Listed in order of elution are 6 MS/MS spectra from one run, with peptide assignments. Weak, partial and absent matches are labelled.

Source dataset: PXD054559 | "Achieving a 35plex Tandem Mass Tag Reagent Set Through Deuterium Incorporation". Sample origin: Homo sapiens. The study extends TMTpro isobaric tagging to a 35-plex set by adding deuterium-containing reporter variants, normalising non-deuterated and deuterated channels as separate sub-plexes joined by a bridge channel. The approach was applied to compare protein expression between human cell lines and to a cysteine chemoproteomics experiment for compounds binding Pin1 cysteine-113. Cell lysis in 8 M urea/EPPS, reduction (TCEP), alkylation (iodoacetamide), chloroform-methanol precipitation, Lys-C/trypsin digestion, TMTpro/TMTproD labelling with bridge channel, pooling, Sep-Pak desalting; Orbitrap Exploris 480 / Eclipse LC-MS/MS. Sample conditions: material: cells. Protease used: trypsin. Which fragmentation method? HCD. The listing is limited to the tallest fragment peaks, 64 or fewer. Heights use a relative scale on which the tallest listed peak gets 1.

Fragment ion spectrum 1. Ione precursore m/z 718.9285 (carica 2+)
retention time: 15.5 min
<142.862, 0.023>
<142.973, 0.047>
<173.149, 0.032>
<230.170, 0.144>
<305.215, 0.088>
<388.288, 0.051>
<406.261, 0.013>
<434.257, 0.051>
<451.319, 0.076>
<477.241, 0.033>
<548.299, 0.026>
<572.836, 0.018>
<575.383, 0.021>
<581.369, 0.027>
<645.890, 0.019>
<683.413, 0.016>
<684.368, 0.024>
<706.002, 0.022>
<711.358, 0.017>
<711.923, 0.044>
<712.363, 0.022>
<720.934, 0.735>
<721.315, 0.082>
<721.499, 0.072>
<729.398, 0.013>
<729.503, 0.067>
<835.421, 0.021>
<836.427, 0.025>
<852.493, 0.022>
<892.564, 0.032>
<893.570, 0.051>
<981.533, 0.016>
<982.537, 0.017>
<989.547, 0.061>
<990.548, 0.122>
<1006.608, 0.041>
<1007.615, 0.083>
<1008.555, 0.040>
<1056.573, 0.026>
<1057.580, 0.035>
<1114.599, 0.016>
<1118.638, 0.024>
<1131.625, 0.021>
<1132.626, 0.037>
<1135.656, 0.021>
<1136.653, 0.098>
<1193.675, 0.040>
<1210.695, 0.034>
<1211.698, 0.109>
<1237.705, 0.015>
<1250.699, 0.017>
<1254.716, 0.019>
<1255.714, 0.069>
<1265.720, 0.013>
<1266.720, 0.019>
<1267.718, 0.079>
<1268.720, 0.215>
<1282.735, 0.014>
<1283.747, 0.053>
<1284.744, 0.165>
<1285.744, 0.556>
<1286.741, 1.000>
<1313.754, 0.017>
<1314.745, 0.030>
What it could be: unidentified
Measured neutral mass: 1435.842 Da

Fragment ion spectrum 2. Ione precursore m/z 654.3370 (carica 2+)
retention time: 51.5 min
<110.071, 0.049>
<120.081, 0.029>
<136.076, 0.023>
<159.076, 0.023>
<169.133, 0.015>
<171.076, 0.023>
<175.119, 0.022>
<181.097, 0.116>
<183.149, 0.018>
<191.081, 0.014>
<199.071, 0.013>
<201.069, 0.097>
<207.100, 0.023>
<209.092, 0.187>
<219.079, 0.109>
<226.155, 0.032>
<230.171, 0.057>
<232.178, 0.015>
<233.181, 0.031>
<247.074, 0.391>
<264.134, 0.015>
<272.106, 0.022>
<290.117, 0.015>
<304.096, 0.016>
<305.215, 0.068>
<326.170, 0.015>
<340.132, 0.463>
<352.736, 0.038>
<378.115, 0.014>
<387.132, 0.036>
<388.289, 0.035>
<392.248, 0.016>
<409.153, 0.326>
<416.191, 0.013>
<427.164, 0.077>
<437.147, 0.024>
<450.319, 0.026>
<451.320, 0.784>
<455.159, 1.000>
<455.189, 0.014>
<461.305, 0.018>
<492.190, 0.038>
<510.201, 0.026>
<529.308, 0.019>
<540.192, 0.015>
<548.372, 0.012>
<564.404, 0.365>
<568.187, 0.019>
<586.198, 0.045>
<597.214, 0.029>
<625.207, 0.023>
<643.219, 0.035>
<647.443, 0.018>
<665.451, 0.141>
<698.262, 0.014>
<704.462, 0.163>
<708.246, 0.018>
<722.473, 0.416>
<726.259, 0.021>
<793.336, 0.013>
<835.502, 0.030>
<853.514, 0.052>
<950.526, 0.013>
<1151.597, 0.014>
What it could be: no reliable match
Measured neutral mass: 1306.659 Da

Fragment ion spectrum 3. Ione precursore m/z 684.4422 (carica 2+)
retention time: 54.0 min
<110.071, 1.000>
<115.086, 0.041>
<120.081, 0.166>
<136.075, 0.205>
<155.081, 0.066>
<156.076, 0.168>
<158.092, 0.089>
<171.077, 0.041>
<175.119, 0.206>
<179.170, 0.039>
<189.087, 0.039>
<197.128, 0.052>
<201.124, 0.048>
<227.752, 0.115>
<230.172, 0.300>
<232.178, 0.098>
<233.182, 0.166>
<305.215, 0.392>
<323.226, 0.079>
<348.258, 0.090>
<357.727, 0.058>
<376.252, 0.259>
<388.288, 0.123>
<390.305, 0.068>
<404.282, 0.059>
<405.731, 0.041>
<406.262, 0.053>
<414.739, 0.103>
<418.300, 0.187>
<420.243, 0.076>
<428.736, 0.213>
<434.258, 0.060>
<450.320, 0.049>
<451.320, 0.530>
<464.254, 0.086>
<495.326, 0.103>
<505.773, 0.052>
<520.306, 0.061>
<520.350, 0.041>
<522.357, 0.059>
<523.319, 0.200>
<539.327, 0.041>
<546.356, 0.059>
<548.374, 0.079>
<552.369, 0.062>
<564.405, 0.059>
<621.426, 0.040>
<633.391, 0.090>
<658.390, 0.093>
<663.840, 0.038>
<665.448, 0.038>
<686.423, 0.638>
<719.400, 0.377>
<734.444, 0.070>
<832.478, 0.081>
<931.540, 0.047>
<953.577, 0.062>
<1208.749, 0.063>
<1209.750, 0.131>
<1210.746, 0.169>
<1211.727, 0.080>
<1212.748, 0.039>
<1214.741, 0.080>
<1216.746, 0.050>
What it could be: unknown
Measured neutral mass: 1366.870 Da

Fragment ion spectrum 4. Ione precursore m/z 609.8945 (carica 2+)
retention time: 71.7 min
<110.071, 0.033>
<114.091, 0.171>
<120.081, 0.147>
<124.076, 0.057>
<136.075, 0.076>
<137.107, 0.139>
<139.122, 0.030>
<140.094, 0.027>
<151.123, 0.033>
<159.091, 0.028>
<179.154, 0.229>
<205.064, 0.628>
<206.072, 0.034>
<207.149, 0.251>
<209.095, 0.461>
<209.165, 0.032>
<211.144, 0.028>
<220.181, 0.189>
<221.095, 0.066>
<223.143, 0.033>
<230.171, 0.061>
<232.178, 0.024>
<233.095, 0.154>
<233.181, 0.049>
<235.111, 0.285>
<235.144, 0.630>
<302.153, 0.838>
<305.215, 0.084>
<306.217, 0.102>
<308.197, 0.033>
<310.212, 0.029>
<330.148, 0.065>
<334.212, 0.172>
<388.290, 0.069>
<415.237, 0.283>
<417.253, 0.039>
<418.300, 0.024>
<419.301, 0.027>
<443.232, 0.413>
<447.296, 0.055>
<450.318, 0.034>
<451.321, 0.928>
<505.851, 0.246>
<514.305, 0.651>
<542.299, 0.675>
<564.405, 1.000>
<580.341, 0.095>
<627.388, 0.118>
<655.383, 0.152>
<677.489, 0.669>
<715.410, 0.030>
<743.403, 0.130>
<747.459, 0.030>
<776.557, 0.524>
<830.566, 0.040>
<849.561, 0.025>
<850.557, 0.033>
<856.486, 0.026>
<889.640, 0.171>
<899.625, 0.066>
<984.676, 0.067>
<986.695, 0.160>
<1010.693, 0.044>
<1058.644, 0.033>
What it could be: unassigned
Measured neutral mass: 1217.774 Da

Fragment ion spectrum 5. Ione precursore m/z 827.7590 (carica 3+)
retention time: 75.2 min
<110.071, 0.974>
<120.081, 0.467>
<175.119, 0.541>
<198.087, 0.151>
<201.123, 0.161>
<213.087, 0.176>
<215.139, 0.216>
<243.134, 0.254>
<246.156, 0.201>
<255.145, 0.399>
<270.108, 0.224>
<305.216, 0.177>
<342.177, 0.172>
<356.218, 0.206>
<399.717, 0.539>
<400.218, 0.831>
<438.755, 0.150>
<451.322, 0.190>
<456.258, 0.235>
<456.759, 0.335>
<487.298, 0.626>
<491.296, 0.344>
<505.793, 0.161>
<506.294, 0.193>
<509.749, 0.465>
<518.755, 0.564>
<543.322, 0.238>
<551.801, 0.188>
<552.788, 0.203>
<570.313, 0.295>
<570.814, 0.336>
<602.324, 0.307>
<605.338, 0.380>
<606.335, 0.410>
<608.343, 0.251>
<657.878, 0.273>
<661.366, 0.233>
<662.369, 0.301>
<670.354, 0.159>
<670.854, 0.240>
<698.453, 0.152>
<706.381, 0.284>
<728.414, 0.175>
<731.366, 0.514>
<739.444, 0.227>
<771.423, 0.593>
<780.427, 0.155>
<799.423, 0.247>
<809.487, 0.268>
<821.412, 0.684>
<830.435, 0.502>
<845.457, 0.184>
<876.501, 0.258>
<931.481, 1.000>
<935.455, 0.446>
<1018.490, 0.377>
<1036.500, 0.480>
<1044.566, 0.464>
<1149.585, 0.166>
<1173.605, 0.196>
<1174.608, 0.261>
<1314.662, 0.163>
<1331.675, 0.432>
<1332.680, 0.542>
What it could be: no peptide assigned
Measured neutral mass: 2480.255 Da

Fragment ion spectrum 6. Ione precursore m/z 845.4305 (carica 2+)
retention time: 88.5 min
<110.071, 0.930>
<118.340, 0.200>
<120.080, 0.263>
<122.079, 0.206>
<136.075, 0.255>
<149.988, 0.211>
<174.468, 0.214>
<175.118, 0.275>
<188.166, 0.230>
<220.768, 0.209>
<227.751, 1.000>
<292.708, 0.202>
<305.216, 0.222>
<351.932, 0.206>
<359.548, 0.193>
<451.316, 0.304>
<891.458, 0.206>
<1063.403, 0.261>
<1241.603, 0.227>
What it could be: unknown
Measured neutral mass: 1688.846 Da